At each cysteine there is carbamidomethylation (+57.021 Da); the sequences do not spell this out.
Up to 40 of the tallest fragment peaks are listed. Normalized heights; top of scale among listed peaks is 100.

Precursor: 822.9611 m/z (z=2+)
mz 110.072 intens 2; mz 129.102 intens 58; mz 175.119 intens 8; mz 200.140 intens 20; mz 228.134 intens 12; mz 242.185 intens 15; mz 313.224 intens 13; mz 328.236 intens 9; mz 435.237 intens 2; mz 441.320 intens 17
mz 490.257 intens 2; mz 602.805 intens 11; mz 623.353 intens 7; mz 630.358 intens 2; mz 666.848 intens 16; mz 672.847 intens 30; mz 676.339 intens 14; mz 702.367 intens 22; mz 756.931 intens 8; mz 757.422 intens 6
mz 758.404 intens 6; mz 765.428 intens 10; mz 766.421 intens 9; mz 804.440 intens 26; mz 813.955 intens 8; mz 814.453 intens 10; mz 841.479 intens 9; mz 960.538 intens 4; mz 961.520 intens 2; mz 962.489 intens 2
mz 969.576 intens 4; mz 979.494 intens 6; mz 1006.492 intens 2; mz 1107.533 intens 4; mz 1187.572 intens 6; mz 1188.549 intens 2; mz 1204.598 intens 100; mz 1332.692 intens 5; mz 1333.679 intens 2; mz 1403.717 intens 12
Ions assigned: 175.119 = y(1), 200.140 = int(KA), 242.185 = b(2), 313.224 = b(3), 328.236 = int(KAK), 435.237 = y(3), 441.320 = b(4), 602.805 = y(11) 2+, 666.848 = y(12) 2+, 676.339 = y(6), 702.367 = y(13) 2+, 757.422 = y(14)-H2O 2+, 766.421 = y(14) 2+, 804.440 = y(7), 813.955 = parent-H2O 2+, 814.453 = parent-NH3 2+, 841.479 = b(8), 969.576 = b(9), 1006.492 = y(9), 1107.533 = y(10), 1187.572 = y(11)-NH3, 1204.598 = y(11), 1332.692 = y(12), 1403.717 = y(13)
Top hit: IKAKPTSDKPGSPYR, 0.99
Formula: C73H121N21O22
Monoisotopic mass: 1643.8995 Da
Mass error: +4.9 ppm
Share of listed intensity explained: 69%
Bond coverage: 10 of 14
Protein: Long-chain-fatty-acid--CoA ligase 4 (ACSL4, O60488)
Residues: 46-60
Organism: Homo sapiens
Order not fixed by the main ion series: S7-D8, P10-S12, P13-Y14

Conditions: Organism: Homo sapiens. Recorded for this sample: strain: HCC1937; material: cells; extract: HLA class I bound peptides (immunoprecipitation); method: Q Exactive. Method used for fragmentation: HCD.